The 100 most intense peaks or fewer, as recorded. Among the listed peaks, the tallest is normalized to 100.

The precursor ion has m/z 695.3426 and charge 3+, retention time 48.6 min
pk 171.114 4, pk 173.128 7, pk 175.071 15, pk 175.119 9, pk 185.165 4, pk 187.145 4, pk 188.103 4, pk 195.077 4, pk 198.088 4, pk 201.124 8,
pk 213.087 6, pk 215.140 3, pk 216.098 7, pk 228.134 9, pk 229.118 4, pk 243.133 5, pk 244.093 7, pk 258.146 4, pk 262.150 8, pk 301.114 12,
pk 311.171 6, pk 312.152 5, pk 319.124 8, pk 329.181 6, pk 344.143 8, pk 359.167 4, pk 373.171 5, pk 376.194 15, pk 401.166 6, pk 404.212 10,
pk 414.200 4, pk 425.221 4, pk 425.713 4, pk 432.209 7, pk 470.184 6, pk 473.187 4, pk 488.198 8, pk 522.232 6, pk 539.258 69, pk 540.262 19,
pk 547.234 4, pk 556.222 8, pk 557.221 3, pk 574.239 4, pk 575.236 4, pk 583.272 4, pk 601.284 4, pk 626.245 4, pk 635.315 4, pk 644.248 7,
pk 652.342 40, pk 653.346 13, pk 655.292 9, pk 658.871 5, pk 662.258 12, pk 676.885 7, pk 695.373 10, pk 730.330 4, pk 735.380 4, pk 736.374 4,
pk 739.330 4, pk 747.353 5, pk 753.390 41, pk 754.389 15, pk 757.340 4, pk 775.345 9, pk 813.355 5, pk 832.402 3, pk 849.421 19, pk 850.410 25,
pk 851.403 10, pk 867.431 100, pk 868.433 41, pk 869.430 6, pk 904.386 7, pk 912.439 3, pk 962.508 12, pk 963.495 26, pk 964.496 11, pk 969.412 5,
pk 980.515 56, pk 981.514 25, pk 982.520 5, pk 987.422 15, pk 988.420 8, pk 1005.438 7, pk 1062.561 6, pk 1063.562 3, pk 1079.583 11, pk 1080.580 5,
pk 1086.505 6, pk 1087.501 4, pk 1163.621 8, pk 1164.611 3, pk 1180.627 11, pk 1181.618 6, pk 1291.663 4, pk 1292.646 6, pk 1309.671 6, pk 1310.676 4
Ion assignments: {"867.431": "y7+", "539.258": "y4+", "980.515": "y8+", "753.390": "y6+", "868.433": "y7+ isotope", "652.342": "y5+", "963.495": "y8-NH3+", "850.410": "y7-NH3+", "981.514": "y8+ isotope", "849.421": "y7-H2O+", "540.262": "y4+ isotope", "175.071": "b2+", "987.422": "b10-H2O+", "754.389": "y6+ isotope", "376.194": "y3+", "653.346": "y5+ isotope", "662.258": "b7+", "301.114": "b4-H2O+", "962.508": "y8-H2O+", "1079.583": "y9+", "1180.627": "y10+", "964.496": "y8-NH3+ isotope", "404.212": "a5+", "228.134": "internal IN", "775.345": "b8+", "175.119": "y1+", "344.143": "internal IDD", "201.124": "internal TV", "319.124": "b4+", "262.150": "y2+", "988.420": "b10-H2O+ isotope", "244.093": "b3-H2O+", "432.209": "b5+", "216.098": "internal NT", "1005.438": "b10+", "644.248": "b7-H2O+", "904.386": "b9+", "173.128": "internal TV-CO", "869.430": "y7+ 2nd isotope", "1292.646": "y11-NH3+", "1309.671": "y11+", "1086.505": "b11-H2O+", "1062.561": "y9-NH3+", "329.181": "internal INT", "401.166": "internal GIDD", "522.232": "y4-NH3+", "311.171": "internal INT-H2O", "373.171": "internal SGID", "747.353": "a8+", "1080.580": "y9+ isotope", "243.133": "internal IE", "982.520": "y8+ 2nd isotope", "198.088": "internal NT-H2O", "735.380": "y6-H2O+", "187.145": "internal TL-CO", "359.167": "y3-NH3+", "473.187": "internal DDIE", "757.340": "b8-H2O+", "1291.663": "y11-H2O+", "188.103": "internal NT-CO", "171.114": "internal GI", "414.200": "b5-H2O+", "547.234": "b6+", "229.118": "internal ID", "1310.676": "y11+ isotope", "1087.501": "b11-H2O+ isotope", "258.146": "internal SGI", "635.315": "y5-NH3+", "1063.562": "y9-NH3+ isotope", "215.140": "internal TL"}
Top candidate: SSSGIDDIETVINTLYNSR
Conf.: confident
Could also be: -
Elemental formula: C87H142N24O35 | Error: -0.5 ppm | Bond coverage: 16 of 18 | Protein: Sperm equatorial segment protein 1 (SPESP1, M3XMB1) | Stretches of unproven order: S3-G4

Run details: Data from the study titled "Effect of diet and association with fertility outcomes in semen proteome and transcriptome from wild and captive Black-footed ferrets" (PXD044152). This sample is of Mustela nigripes origin. Recorded for this sample: material: semen (pooled by diet group); method: C18 nanoLC 60 min, Orbitrap Exploris 480, data-dependent acquisition. Protease used: trypsin.